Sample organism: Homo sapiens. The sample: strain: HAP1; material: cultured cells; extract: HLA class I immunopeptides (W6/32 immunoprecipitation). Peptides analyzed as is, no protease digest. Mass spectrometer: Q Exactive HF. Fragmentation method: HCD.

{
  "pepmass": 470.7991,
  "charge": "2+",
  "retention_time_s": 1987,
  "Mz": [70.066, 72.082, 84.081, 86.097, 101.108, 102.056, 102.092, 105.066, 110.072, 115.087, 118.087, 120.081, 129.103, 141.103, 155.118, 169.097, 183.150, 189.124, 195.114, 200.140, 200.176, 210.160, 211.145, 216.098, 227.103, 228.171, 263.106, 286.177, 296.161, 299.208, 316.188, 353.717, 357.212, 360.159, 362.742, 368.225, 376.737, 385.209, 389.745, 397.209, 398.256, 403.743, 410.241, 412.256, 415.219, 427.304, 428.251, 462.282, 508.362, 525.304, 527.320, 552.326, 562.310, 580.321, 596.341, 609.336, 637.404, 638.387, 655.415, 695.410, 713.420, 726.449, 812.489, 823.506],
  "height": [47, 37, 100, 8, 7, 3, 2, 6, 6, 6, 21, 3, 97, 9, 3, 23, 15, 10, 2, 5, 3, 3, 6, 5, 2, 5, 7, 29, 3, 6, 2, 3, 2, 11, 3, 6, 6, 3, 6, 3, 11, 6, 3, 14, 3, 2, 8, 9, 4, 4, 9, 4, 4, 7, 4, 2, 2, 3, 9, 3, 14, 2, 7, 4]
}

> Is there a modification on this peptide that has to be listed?
No modifications to list.

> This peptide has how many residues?
The peptide has 9 residues.

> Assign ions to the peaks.
118.087 (y_1 +V), 189.124 (y_2 +A), 286.177 (y_3 +P), 415.219 (y_4 +E), 713.420 (y_7 +AKV), 357.212 (y_7++), 812.489 (y_8 +V), 228.171 (b_2 +KV), 299.208 (b_3 +A), 427.304 (b_4 +K), 655.415 (b_6 +VE), 376.737 (b_7++ +P), 823.506 (b_8 +A), 412.256 (b_8++), 397.209 (y_4-H2O), 695.410 (y_7-H2O), 210.160 (b_2-H2O), 211.145 (b_2-NH3), 508.362 (b_5-H2O), 637.404 (b_6-H2O), 638.387 (b_6-NH3), 368.225 (b_7-NH3++), 403.743 (b_8-NH3++), 101.108 (a_1), 200.176 (a_2), 462.282 (p-NH3++), 141.103 (PA-CO internal), 169.097 (PA internal), 200.140 (AK internal), 227.103 (EP internal), 428.251 (AKVE internal), 70.066 (P immonium), 72.082 (V immonium), 84.081 (K-NH3 immonium), 102.056 (E immonium)

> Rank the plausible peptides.
* KVAKVEPAV: 0.99

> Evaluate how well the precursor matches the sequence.
Referenced to the computed m/z of 470.7949, the error is +8.8 ppm.